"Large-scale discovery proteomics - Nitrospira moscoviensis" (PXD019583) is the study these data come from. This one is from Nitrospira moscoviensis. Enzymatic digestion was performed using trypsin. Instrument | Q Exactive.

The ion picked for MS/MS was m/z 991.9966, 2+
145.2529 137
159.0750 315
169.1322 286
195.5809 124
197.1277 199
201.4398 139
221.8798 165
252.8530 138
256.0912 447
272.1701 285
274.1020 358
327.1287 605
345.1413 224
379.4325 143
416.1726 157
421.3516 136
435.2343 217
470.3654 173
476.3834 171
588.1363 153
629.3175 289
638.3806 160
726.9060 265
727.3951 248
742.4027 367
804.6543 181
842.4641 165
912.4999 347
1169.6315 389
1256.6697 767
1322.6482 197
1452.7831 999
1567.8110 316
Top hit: DASAADPVSGSIAVIGHYPR (confidence 99%)
Elemental formula: C86H135N25O29
Mass error: -3.6 ppm
Share of listed intensity explained: 74%
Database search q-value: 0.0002
From protein: Pup deamidase/depupylase (dop, A0A0K2GGI6)
Position in protein: 26-45
Species: Nitrospira moscoviensis
Precursor neutral mass: 1981.979 Da
Order not shown by the fragments: D1-S3, P7-V8, G10-I12, A13-V14, G16-H17, P19-R20
Peak annotations: 272.1701 y2 +PR; 435.2343 y3 +Y; 629.3175 y5 +GH; 742.4027 y6 +I; 912.4999 y8 +AV; 1169.6315 y11 +GSI; 1256.6697 y12 +S; 1452.7831 y14 +PV; 726.9060 y14^2+; 1567.8110 y15 +D; 274.1020 b3 +DAS; 345.1413 b4 +A; 416.1726 b5 +A; 256.0912 b3-H2O; 327.1287 b4-H2O; 159.0750 a2; 169.1322 int PV-CO; 197.1277 int PV